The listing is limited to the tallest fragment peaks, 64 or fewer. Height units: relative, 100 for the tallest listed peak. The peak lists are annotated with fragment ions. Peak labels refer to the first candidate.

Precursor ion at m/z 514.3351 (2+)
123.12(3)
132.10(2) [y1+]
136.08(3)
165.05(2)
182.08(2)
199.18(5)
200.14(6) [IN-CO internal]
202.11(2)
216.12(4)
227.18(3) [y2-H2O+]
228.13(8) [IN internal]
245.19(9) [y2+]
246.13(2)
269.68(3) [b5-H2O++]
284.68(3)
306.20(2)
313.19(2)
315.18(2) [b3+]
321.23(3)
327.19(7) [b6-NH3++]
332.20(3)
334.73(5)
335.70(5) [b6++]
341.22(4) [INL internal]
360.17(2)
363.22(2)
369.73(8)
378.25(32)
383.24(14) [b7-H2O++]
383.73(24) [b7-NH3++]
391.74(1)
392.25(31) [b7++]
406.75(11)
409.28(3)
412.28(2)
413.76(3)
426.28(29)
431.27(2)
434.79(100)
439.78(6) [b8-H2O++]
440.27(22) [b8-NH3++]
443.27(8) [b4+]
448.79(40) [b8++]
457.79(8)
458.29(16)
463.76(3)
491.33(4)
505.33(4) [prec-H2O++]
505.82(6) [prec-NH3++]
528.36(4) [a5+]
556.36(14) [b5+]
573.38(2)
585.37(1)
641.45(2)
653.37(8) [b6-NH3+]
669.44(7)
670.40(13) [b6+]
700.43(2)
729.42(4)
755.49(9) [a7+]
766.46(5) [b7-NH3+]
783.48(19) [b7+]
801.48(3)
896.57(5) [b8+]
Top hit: RTGKINLLI (0.99)
PTMs: none
Molecular formula: C46H86N14O12
Calculated mass: 1026.6550 Da
Mass error: +0.7 ppm
Cleavages seen: 6 of 8
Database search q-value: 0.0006
Organism: Homo sapiens
Measured neutral mass: 1026.656 Da
Order taken from the database: R1-G3

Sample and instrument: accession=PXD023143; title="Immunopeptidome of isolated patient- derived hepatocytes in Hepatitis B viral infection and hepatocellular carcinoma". The specimen is from Homo sapiens. Sample details: extract: HLA-I bound peptides (immunoprecipitation). These peptides were analyzed without prior protease digestion. Fragmentation: HCD; instrument: Orbitrap Fusion Lumos.